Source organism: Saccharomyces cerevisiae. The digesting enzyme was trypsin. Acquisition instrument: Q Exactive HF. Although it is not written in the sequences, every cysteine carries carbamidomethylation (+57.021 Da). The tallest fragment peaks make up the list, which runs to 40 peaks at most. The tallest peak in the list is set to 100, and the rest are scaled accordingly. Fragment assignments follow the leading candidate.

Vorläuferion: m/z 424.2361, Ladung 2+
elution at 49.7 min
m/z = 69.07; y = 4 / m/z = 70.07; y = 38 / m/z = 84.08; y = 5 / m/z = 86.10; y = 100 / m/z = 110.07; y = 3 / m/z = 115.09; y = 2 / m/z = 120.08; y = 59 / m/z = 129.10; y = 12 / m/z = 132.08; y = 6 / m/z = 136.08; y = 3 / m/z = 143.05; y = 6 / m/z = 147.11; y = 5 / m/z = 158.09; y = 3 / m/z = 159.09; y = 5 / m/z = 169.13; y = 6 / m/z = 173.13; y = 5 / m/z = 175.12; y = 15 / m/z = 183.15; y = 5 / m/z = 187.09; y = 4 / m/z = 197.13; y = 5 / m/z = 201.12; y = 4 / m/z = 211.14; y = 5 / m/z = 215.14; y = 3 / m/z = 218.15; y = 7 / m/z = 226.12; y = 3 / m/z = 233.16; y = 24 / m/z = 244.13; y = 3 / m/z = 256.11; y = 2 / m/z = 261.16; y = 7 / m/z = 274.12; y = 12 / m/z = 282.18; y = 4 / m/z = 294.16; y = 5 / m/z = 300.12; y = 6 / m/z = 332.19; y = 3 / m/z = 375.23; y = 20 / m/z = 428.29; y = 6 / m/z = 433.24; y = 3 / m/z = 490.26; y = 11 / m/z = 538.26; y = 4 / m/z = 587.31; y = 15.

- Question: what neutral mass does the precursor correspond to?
  846.458 Da, calculated as (m/z − 1.00728) × 2.

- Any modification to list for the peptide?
  No, none to report.

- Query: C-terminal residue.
  Arginine, written R.

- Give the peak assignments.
  y1 +R	175.12
y3 +VT	375.23
y4 +D	490.26
b2 +LP	211.14
y1-NH3	158.09
a2	183.15
VT-CO internal	173.13
VT internal	201.12
immonium P	70.07
immonium L/I	86.10
immonium F	120.08

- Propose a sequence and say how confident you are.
  LPFDVTR
Confidence in the match: probable, 90%